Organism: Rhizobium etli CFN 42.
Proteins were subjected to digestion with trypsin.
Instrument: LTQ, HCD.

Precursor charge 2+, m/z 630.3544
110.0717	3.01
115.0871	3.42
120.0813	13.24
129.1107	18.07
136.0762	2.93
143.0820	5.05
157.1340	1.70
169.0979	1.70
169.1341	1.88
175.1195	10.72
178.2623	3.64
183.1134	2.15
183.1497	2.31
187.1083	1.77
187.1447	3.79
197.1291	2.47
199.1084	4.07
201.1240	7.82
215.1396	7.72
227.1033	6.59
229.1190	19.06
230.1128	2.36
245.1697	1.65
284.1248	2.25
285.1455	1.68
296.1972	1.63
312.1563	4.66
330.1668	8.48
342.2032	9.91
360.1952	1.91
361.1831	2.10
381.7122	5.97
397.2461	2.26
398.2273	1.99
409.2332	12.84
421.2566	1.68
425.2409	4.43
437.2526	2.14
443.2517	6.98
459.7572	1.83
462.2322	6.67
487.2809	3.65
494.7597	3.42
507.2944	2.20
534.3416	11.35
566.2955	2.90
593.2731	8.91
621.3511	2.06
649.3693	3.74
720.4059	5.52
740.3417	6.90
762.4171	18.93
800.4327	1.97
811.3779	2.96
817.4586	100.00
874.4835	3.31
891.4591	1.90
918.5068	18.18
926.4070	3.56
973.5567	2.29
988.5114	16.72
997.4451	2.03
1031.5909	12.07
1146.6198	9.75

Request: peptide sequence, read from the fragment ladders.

The precursor's neutral mass is 1258.694 Da, given m/z 630.3544 and charge 2+.

From the C-terminus, the y series, with water plus one proton (19.018) as its origin:
y1 175.1195: +156.1017 = R
y3 421.2566: +246.1371 = tentatively F + V, order unknown
y4 534.3416: +113.0850 = L/I
y5 649.3693: +115.0277 = D
y6 720.4059: +71.0366 = A
y7 817.4586: +97.0527 = P
y8 918.5068: +101.0482 = T
y9 1031.5909: +113.0841 = L/I
y10 1146.6198: +115.0289 = D
From the last y ion up to MH+: 113.08 = L/I

The b series goes from the N-terminus, and its starting value is a proton (1.007):
b2 229.1190: +228.1117 = tentatively D + L/I, or E + V, or M + P, order unknown
b3 342.2032: +113.0842 = L/I
b4 443.2517: +101.0485 = T

Putting the steps together: LDLTPADL[246.1371]R. This is not a full sequence. Read L as L or I.

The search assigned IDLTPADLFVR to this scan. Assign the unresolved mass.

246.1371 = FV (calculated 246.137)
Peptide mass: 1258.692 Da (calculated).

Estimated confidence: firm
Peak identities: 120.0813 (F immonium), 169.0979 (int. PA), 175.1195 (y1), 187.1447 (int. LT-CO), 197.1291 (int. LT-H2O), 199.1084 (int. TP), 201.1240 (a2), 215.1396 (int. LT), 229.1190 (b2), 284.1248 (int. PAD), 312.1563 (int. DLT-H2O), 330.1668 (int. DLT), 342.2032 (b3), 409.2332 (y7 2+), 421.2566 (y3), 425.2409 (b4-H2O), 443.2517 (b4), 459.7572 (y8 2+), 507.2944 (y9-H2O 2+), 534.3416 (y4), 621.3511 (precursor-H2O 2+), 649.3693 (y5), 720.4059 (y6), 800.4327 (y7-NH3), 817.4586 (y7), 918.5068 (y8), 1031.5909 (y9), 1146.6198 (y10)